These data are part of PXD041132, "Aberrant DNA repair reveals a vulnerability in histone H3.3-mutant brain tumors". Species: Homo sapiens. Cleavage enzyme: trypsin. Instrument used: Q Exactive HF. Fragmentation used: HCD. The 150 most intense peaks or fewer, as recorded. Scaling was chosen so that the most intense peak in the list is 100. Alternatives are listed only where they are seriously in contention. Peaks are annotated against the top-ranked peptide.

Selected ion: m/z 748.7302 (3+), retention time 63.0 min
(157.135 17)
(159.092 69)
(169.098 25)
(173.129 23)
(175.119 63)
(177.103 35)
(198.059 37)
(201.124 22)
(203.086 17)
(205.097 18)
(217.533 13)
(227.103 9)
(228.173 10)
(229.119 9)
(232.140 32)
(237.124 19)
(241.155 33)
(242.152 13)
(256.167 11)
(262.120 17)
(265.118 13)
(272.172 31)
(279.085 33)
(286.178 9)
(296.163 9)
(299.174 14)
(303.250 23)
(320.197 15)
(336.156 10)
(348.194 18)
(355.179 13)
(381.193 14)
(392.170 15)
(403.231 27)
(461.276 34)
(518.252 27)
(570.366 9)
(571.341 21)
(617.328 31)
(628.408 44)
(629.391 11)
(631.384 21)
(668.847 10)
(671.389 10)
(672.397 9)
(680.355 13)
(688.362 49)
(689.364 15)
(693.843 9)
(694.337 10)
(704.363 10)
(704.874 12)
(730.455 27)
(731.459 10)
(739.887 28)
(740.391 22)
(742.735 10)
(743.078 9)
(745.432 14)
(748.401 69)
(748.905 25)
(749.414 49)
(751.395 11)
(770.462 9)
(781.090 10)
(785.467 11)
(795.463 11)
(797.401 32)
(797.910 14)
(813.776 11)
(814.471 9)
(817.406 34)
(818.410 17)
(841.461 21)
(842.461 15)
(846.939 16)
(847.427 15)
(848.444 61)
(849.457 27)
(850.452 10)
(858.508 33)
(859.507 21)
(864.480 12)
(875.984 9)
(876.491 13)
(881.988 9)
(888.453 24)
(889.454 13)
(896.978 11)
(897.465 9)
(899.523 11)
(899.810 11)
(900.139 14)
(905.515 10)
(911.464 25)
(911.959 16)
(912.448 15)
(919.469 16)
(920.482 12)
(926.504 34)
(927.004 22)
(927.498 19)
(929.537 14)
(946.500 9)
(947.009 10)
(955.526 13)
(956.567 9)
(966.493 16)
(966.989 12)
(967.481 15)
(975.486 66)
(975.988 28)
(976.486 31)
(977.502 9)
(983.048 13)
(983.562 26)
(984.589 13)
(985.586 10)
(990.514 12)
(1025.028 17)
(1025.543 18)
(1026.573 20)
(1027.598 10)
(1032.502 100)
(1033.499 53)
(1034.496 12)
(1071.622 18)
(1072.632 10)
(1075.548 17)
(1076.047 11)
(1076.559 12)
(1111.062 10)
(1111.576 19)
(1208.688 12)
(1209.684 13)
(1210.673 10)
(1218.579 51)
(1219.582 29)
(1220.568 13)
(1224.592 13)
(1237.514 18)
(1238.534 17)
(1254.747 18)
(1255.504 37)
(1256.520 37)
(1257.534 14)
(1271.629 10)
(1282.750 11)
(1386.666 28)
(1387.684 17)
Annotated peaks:
157.135 → a1+
159.092 → immonium W
175.119 → y1+
320.197 → a2+
348.194 → b2+
355.179 → int PAW
403.231 → y3+
461.276 → b3+
518.252 → y4+
617.328 → y5+
631.384 → b5+
688.362 → y6+
689.364 → y6+ M+1
693.843 → y13++
730.455 → b6+
731.459 → b6+ M+1
742.735 → parent-H2O+++
817.406 → y7+
818.410 → y7+ M+1
858.508 → b7+
859.507 → b7+ M+1
888.453 → y8+
889.454 → y8+ M+1
975.486 → y9+
976.486 → y9+ M+1
1032.502 → y10+
1033.499 → y10+ M+1
1034.496 → y10+ M+2
1218.579 → y11+
1219.582 → y11+ M+1
1271.629 → y12-H2O+
1386.666 → y13+
Potential peptides:
1. K(prop)YLLGVQPAWGSAEAVDIDR [0.85]
Monoisotopic mass: 2243.1586 Da
Explained intensity: 32%
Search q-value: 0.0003
Protein match: Mitochondrial-processing peptidase subunit alpha (PMPCA, Q10713)
Protein positions: 269-288
Taxon: Homo sapiens
Precursor neutral mass: 2243.169 Da